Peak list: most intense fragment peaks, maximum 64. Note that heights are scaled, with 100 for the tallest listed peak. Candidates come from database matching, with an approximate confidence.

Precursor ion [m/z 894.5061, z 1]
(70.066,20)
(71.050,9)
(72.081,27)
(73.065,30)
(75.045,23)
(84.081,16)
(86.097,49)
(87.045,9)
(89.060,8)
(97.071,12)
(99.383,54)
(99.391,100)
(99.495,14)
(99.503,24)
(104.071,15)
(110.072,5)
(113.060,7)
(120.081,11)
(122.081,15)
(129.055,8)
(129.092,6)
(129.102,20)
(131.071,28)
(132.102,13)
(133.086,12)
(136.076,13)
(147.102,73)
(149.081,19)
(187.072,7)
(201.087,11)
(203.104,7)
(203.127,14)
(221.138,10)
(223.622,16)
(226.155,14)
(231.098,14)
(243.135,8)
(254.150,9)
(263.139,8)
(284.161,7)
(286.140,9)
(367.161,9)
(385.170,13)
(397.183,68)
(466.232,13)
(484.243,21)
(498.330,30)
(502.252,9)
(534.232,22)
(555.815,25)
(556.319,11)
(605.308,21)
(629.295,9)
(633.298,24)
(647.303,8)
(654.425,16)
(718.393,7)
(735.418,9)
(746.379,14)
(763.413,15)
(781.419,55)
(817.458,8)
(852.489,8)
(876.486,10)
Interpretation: [Gln->pyro-Glu]-QERPGVLL
Est. probability: 0.90
PTMs: cyclisation to pyroglutamate on the N-terminus | Calculated mass: 893.4971 Da | Precursor mass error: +2.0 ppm | Bond coverage: 3 of 7 | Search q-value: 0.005 | Precursor neutral mass: 893.499 Da | Order not shown by the fragments: Q1-E2, P4-L7
Fragment matches:
m/z 70.066: imm(P)
m/z 72.081: imm(V)
m/z 86.097: imm(L/I)
m/z 132.102: y1
m/z 254.150: PGV internal
m/z 397.183: b3
m/z 498.330: y5
m/z 534.232: b5-NH3
m/z 633.298: b6-NH3
m/z 654.425: y6
m/z 735.418: a7
m/z 746.379: b7-NH3
m/z 763.413: b7
m/z 876.486: precursor-H2O

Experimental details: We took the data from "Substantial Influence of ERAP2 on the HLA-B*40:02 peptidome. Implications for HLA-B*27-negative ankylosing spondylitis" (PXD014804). The origin of the sample is Homo sapiens. Sample conditions: strain: HMy2.C1R transfected with HLA-B*40:02; material: B lymphoblastoid cells; extract: HLA class I-bound peptides (W6/32 immunoaffinity, acid elution). The spectra come from peptides that were not subjected to protease digestion. The instrument in this experiment was Q Exactive; ions were fragmented by HCD.